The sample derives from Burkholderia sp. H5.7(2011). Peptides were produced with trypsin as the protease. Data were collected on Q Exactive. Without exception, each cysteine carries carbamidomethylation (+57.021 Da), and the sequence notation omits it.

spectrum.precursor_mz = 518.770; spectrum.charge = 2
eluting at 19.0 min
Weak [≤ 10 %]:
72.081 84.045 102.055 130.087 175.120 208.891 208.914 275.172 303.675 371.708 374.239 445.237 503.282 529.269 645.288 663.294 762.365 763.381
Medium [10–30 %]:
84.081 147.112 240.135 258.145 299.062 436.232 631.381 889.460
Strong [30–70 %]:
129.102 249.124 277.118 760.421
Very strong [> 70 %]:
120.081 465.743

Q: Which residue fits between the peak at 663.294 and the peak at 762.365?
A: The gap is 99.071, which matches valine (V), residue mass 99.068.

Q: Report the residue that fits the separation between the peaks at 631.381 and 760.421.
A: The match is glutamate (E): gap 129.040, residue mass 129.043.

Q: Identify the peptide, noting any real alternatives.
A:
* FEEKEVQK	very strong, 99%

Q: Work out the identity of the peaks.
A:
immonium V: 72.081
immonium E-H2O: 84.045
immonium K-NH3: 84.081
immonium E: 102.055
immonium F: 120.081
y1-H2O: 129.102
y1-NH3: 130.087
y1: 147.112
a2: 249.124
y2-NH3: 258.145
y2: 275.172
b2: 277.118
y6-H2O(2+): 371.708
y3: 374.239
y7-H2O(2+): 436.232
y7(2+): 445.237
y4: 503.282
y5: 631.381
b5-H2O: 645.288
b5: 663.294
y6: 760.421
b6: 762.365
y7: 889.460

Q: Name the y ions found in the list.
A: y1, y2, y3, y4, y5, y6 and y7.

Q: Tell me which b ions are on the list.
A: b2, b5 and b6.

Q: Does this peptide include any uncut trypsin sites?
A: Cleavage did not occur after K4; the total is 1.

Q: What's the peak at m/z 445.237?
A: m/z 445.237 corresponds to y7(2+), i.e. the last 7 residues (EEKEVQK), charge 2+.